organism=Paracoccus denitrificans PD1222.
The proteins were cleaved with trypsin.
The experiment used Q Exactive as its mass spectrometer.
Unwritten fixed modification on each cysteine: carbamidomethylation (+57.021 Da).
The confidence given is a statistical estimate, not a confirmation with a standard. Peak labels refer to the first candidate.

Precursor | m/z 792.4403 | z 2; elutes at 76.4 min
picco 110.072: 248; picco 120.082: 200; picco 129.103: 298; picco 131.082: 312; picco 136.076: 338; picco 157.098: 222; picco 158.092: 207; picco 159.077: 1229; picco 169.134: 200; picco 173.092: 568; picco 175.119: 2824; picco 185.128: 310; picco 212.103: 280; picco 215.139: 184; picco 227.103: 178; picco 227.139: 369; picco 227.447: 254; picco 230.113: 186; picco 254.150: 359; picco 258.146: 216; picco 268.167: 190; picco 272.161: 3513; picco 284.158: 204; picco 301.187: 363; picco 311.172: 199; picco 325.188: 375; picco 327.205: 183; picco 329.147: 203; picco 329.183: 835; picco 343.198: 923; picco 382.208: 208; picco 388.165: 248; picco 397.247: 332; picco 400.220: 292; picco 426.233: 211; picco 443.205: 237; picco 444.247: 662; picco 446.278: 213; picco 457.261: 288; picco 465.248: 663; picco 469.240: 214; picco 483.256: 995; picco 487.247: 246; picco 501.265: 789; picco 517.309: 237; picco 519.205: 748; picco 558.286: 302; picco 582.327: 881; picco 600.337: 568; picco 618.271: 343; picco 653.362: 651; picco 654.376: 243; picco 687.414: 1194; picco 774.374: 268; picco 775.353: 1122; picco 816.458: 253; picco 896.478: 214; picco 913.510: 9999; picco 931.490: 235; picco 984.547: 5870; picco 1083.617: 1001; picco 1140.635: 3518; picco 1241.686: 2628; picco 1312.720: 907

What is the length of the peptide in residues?
Its length is 17 residues.

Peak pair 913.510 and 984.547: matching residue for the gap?
The step is 71.037; alanine (A) has residue mass 71.037 and matches it.

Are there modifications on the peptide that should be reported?
None.

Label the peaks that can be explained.
129.10  internal GV-CO
131.08  a2+
157.10  internal GV
158.09  y1-NH3+
159.08  b2+
173.09  internal AT
175.12  y1+
185.13  internal AL
212.10  internal ATG-H2O
215.14  internal LT
227.10  internal PE
230.11  internal ATG
254.15  b3-H2O+
258.15  internal TGV
268.17  internal VAP
272.16  b3+
325.19  b4-H2O+
329.18  internal ATGV
343.20  b4+
400.22  y8-NH3++
426.23  b5-H2O+
444.25  b5+
457.26  y9++
483.26  b6-H2O+
501.27  b6+
517.31  y5+
582.33  b7-H2O+
600.34  b7+
653.36  b8-H2O+
687.41  y7+
816.46  y8+
896.48  y9-NH3+
913.51  y9+
984.55  y10+
1083.62  y11+
1140.64  y12+
1241.69  y13+
1312.72  y14+

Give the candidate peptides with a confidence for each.
SALATGVAPEGLAGLTR (confidence 99%)